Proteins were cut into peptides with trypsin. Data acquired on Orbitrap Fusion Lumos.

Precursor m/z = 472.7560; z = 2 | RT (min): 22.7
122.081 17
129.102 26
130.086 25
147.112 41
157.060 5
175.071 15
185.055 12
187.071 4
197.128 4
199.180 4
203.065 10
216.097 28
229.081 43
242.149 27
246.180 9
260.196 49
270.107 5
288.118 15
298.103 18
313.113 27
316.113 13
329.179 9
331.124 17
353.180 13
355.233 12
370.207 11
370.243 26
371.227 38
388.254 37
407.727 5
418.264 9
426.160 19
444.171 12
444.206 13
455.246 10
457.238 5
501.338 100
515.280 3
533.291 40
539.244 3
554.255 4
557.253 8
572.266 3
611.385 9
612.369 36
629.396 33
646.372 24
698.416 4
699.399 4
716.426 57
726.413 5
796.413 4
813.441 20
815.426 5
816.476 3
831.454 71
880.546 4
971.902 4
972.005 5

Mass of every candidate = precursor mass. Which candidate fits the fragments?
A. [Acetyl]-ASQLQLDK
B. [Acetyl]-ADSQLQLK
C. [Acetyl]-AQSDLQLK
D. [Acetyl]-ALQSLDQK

[Acetyl]-ADSQLQLK, listed as B. The counts of b and y ions that match are 2 for A, 11 for B, 7 for C and 2 for D.

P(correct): 99%
Peak annotations: 129.102 [y1-18], 130.086 [y1-17], 147.112 [y1], 175.071 [internal DS-28], 185.055 [internal DS-18], 203.065 [internal DS], 216.097 [internal SQ], 229.081 [b2], 242.149 [internal QL], 260.196 [y2], 288.118 [a3], 298.103 [b3-18], 313.113 [internal DSQ-18], 316.113 [b3], 329.179 [internal SQL], 331.124 [internal DSQ], 355.233 [internal LQL], 370.207 [internal QLQ], 370.243 [y3-18], 371.227 [y3-17], 388.254 [y3], 426.160 [b4-18], 444.171 [b4], 444.206 [internal DSQL], 457.238 [internal SQLQ], 501.338 [y4], 539.244 [b5-18], 557.253 [b5], 612.369 [y5-17], 629.396 [y5], 698.416 [y6-18], 699.399 [y6-17], 716.426 [y6], 813.441 [y7-18], 831.454 [y7]
Probable co-eluting peptide: EGLIDTAVK, 2+, precursor 473.27. Ions: 187.071 [b2], 246.180 [y2], 418.264 [y4], 533.291 [y5], 646.372 [y6], 816.476 [y8]